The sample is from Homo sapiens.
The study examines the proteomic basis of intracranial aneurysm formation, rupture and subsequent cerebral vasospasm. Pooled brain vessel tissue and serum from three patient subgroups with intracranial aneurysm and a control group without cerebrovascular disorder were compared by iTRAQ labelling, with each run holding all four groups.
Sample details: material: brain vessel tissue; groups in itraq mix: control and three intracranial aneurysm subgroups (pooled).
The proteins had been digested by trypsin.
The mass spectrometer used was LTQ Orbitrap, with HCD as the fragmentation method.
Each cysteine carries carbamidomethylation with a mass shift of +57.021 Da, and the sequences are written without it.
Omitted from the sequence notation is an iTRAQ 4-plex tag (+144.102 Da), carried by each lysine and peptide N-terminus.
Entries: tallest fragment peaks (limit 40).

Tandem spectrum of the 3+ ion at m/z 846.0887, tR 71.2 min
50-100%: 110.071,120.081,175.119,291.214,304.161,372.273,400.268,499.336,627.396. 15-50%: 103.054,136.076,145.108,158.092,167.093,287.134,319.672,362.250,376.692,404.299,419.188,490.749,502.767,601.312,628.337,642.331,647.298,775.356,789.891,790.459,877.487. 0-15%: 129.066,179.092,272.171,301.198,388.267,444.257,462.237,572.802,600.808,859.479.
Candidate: VGVVQYSHEGTFEAIQLDDER
Match probability: 99%
Lower-ranked matches: none close
Formula: C108[13C]3H170N29[15N]O38 | Calculated monoisotopic mass: 2535.2363 Da | Matched intensity: 68% | Bonds covered: 12 of 20 | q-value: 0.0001 | From protein: Collagen alpha-2(VI) chain (COL6A2, P12110) | Protein's organism: Homo sapiens | Order not shown by the fragments: V1-G2, H8-G10, T11-I15, L17-D18
Peak labels:
304.161 y2
400.268 b3
175.119 y1
372.273 a3
110.071 imm(H)
120.081 imm(F)
627.396 b5
499.336 b4
642.331 b11-18(2+)
136.076 imm(Y)
145.108 whole tag
419.188 y3
287.134 y2-17
877.487 b7
601.312 b10(2+)+i
790.459 b6
647.298 y5
158.092 y1-17
775.356 y6
859.479 b7-18
301.198 b2
600.808 b10(2+)